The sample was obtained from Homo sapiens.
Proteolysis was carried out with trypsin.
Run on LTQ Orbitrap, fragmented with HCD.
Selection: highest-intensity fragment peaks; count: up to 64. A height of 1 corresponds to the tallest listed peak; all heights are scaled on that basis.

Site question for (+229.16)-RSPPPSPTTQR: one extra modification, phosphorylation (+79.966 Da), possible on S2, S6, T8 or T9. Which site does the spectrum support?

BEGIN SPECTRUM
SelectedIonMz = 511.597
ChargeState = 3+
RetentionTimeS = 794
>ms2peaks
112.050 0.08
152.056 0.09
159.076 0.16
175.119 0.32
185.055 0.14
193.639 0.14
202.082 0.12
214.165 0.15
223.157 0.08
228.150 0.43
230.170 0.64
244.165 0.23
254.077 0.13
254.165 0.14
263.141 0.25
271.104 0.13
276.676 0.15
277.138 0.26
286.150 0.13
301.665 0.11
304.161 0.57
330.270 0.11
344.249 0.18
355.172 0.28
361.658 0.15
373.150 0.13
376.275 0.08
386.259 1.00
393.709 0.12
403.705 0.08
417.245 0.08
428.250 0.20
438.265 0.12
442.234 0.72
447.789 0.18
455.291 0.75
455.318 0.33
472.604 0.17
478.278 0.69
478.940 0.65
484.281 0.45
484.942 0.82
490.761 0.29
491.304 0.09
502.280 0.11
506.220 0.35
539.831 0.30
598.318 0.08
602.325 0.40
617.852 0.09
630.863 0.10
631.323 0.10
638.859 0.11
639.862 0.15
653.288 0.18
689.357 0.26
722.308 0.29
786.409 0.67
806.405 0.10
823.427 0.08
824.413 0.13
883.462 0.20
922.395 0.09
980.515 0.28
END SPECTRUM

Compatible with y8(2+) at 442.234, y9(2+) at 490.761 and y7 at 786.409: S2. Not compatible: S6. Putting the modification on S2 matches y8(2+) at 442.234, y5 at 602.325 and y7 at 786.409; putting it on T8 does not. The site that agrees with y8(2+) at 442.234, y5 at 602.325 and y7 at 786.409 is S2 and not T9. The peptide is (+229.16)-RS(+79.97)PPPSPTTQR, with the modification on S2.

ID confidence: near certain, 99%
Fragment ions:
175.119  y1
602.325  y5
301.665  y5(2+)
689.357  y6
786.409  y7
393.709  y7(2+)
883.462  y8
442.234  y8(2+)
980.515  y9
490.761  y9(2+)
193.639  b1(2+)
277.138  b2(2+)
286.150  y2-NH3
455.291  b2-H3PO4
228.150  b2-H3PO4(2+)
276.676  b3-H3PO4(2+)
417.245  b6-H3PO4(2+)
478.940  parent-H3PO4(3+)
230.170  tag ion